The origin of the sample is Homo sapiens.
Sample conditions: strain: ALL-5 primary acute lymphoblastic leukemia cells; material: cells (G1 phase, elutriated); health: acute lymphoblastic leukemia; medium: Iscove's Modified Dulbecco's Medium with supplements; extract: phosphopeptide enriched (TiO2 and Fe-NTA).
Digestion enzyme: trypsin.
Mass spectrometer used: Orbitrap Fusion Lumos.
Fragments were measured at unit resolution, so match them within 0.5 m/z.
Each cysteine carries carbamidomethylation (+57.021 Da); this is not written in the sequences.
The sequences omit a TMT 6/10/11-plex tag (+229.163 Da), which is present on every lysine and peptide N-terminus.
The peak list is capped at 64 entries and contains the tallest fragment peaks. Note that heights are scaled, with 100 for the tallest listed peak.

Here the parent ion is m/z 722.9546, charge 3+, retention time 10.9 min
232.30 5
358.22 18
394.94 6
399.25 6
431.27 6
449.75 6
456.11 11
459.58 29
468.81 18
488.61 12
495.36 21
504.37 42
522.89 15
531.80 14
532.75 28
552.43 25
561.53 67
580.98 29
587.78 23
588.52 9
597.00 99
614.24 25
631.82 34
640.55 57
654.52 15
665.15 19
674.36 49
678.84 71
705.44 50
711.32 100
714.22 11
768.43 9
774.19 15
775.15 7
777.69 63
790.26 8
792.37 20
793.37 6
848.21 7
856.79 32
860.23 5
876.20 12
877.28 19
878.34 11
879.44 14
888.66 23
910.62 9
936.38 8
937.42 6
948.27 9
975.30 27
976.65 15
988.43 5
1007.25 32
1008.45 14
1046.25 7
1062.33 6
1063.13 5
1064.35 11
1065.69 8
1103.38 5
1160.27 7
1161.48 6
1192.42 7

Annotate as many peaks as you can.
232.30 y2; 399.25 y3; 456.11 y4; 614.24 y6; 774.19 y7; 975.30 y9; 1046.25 y10; 1103.38 y11; 580.98 y12^2; 431.27 b3; 792.37 b7; 879.44 b8; 936.38 b9; 504.37 b10^2; 1064.35 b11; 532.75 b11^2; 561.53 b12^2; 1192.42 b13; 597.00 b13^2; 640.55 b14^2; 777.69 b16^2; 856.79 b18^2; 358.22 y4-H3PO4; 790.26 y8-H3PO4; 1062.33 y12-H3PO4; 531.80 y12-H3PO4^2; 587.78 b13-H2O^2; 552.43 y11^2 or b12-H2O^2; 768.43 y16^2 or b16-H2O^2; 948.27 b21-H3PO4^2 or y10-H3PO4; 775.15 y7+i; 793.37 b7+i; 937.42 b9+i

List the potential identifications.
SGGSGGCSGAGGASNCGTGS(+79.97)GR
Posterior probability: 0.95
Alternative assignments: none in contention

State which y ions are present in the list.
y2, y3, y4, y6, y7, y9, y10, y11 and y12.

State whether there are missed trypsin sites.
None.